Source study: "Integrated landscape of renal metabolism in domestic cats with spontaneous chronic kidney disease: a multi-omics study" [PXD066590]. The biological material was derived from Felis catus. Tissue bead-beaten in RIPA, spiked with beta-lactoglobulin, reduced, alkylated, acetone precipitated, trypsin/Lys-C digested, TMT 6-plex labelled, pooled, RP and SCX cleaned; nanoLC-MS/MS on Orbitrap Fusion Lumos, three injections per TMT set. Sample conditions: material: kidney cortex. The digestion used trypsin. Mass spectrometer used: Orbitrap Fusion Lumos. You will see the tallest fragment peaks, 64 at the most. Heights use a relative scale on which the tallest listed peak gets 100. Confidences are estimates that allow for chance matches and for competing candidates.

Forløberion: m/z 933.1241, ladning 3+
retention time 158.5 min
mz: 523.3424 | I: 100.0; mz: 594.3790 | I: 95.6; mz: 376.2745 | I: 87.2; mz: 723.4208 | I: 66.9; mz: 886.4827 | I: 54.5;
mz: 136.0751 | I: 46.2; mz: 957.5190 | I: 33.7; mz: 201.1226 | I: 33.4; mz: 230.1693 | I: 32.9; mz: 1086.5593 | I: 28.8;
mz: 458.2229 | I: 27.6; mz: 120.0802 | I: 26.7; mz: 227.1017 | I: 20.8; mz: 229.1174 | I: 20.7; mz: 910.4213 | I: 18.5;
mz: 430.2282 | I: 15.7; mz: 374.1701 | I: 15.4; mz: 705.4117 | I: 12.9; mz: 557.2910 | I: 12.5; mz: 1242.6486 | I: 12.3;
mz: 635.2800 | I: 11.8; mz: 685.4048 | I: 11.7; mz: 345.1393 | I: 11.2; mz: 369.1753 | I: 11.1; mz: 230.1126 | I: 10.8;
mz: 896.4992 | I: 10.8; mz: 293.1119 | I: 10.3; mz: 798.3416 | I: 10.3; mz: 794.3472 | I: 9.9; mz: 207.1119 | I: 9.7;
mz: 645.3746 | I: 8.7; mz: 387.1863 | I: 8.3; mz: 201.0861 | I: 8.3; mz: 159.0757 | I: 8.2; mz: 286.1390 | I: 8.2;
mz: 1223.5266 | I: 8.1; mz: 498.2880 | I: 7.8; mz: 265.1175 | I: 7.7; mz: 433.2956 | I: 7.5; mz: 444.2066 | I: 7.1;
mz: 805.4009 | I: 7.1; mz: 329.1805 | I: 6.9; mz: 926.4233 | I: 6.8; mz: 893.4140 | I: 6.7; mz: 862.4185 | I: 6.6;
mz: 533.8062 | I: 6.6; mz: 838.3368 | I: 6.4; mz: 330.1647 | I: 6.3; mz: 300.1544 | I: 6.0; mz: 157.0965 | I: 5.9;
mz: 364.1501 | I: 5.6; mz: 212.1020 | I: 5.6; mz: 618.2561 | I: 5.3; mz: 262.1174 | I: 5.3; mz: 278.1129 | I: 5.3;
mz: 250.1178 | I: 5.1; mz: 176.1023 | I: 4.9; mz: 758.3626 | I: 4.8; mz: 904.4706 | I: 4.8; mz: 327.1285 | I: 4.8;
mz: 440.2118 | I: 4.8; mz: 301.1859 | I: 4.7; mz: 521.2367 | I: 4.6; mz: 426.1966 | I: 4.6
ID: DITGAVSNPEFFNYGVEAYEAFK[TMT6plex]
Confidence in the match: 99%
Elemental formula: C127[13C]4H186N27[15N]O40
Monoisotopic mass: 2796.3486 Da
Precursor mass error: +0.7 ppm
Backbone bonds with an ion: 14 of 22
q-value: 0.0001
From protein: N-ribosyldihydronicotinamide:quinone dehydrogenase 2 (NQO2, A0ABI7XSZ0)
Protein positions: 55-77
Species: Felis catus
Measured neutral mass: 2796.350 Da
Fragment annotation:
523.3424  y2
594.3790  y3
376.2745  y1
723.4208  y4
886.4827  y5
136.0751  immonium Y
957.5190  y6
201.1226  a2
230.1693  cleaved tag
1086.5593  y7
458.2229  b5
120.0802  immonium F
227.1017  int. PE
229.1174  b2
430.2282  a5
374.1701  int. PEF
705.4117  y4-18
557.2910  b6
1242.6486  y9
635.2800  int. PEFFN
369.1753  b4-18
230.1126  int. TGA
293.1119  int. YE
798.3416  int. PEFFNY
387.1863  b4
201.0861  int. EA
159.0757  int. TG
286.1390  int. GVE
265.1175  int. YE-28
329.1805  int. TGAV
330.1647  b3
300.1544  int. VEA
157.0965  int. GV
364.1501  int. EAY
212.1020  int. NP
262.1174  int. FN
278.1129  int. NY
250.1178  int. NY-28
758.3626  b8
440.2118  b5-18
521.2367  int. PEFF